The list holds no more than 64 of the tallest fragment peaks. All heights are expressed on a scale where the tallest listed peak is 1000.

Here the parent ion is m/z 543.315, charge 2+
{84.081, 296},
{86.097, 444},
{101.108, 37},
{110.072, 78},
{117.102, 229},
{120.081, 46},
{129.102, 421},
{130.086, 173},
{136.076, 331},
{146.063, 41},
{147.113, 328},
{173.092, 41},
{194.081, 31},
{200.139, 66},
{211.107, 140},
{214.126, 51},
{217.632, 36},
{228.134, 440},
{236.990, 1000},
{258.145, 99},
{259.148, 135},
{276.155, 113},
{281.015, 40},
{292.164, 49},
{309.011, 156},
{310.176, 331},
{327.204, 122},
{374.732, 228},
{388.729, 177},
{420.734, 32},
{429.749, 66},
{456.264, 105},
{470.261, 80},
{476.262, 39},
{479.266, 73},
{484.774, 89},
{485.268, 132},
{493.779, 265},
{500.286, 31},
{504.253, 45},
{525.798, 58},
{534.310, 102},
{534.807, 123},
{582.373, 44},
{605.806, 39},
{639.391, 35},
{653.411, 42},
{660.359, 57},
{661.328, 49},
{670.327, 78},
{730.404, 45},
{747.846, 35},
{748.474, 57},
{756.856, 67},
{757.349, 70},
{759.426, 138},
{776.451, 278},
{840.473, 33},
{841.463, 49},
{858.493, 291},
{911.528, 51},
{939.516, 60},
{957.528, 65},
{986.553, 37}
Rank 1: VQVVRGHYK (99%)
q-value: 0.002
Measured neutral mass: 1084.615 Da
Termini: one end was not made by the enzyme
Stretches of unproven order: none
Assigned peaks: 147.113 [y1] | 310.176 [y2] | 504.253 [y4] | 660.359 [y5] | 759.426 [y6] | 858.493 [y7] | 429.749 [y7^2+] | 986.553 [y8] | 493.779 [y8^2+] | 228.134 [b2] | 327.204 [b3] | 582.373 [b5] | 639.391 [b6] | 776.451 [b7] | 388.729 [b7^2+] | 939.516 [b8] | 470.261 [b8^2+] | 129.102 [y1-H2O] | 130.086 [y1-NH3] | 292.164 [y2-H2O] | 841.463 [y7-NH3] | 485.268 [y8-NH3^2+] | 211.107 [b2-NH3] | 200.139 [a2] | 534.310 [prec-H2O^2+] | 84.081 [imm(K-NH3)] | 101.108 [imm(K)] | 110.072 [imm(H)] | 136.076 [imm(Y)] | 534.807 [prec-H2O^2+ 13C]

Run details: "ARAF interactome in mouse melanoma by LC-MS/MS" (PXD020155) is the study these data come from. Sample from Mus musculus. Experimental condition: strain: NRAS-mutated mouse melanoma cells; material: cultured melanoma cells; medium: HAM F-12 with 10% fetal bovine serum; extract: anti-ARAF immunoprecipitation, on-bead tryptic digest. The proteins underwent trypsin digestion. For these measurements the instrument was Q Exactive HF-X and fragmentation was done by HCD.